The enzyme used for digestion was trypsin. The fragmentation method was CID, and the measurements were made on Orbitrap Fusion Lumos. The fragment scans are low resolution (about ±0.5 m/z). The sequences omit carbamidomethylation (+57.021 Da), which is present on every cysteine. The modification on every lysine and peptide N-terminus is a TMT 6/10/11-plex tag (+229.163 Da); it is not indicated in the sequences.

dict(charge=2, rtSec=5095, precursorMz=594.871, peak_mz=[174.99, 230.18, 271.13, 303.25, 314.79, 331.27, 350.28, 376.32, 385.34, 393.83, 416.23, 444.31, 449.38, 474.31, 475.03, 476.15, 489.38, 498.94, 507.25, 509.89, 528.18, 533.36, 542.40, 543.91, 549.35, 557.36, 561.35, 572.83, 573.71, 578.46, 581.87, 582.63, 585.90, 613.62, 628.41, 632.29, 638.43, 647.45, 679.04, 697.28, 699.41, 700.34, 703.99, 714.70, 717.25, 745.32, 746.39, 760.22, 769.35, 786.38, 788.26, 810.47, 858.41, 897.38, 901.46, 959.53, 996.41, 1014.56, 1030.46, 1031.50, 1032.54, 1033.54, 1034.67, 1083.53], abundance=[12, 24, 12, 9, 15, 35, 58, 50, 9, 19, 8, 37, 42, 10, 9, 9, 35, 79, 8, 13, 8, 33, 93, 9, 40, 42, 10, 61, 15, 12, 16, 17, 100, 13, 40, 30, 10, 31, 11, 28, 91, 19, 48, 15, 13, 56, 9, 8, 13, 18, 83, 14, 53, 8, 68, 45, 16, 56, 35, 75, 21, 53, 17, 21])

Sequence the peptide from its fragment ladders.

The 2+ precursor ion, m/z 594.871, has neutral mass 1187.727 Da.

Series: y; read from: C-terminus; start: water plus a proton (19.018):
y1 174.99: +155.97 = R
y? 561.35: +386.36 = an unassigned stretch
y? 632.29: +70.94 = A
y? 745.32: +113.03 = L/I
y? 858.41: +113.09 = L/I
What remains between the final y ion and the whole peptide (MH+)? 330.32 = T with the terminal +229.16

The b ladder begins at 1.007 (a proton) and is read from the N-terminus:
b1 331.27: +330.26 = T with the terminal +229.16
b2 444.31: +113.04 = L/I
b3 557.36: +113.05 = L/I
b4 628.41: +71.05 = A
b5 788.26: +159.85 = C(+57.02)
b6 901.46: +113.20 = L/I
b7 1014.56: +113.10 = L/I
What is left from the last b ion to MH+ less water: 156.16 = R

The peptide in the match is TILACILR, at 1187.726 Da by calculation. Caveat: nothing in these steps tells L from I.

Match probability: 0.99
Peak identities:
174.99  y(1)
271.13  y(2)-NH3
303.25  a(1)
331.27  b(1)
416.23  a(2)
444.31  b(2)
557.36  b(3)
561.35  y(4)
585.90  precursor-H2O 2+
628.41  b(4)
632.29  y(5)
745.32  y(6)
746.39  y(6) M+1
760.22  a(5)
788.26  b(5)
858.41  y(7)
901.46  b(6)
996.41  b(7)-H2O
1014.56  b(7)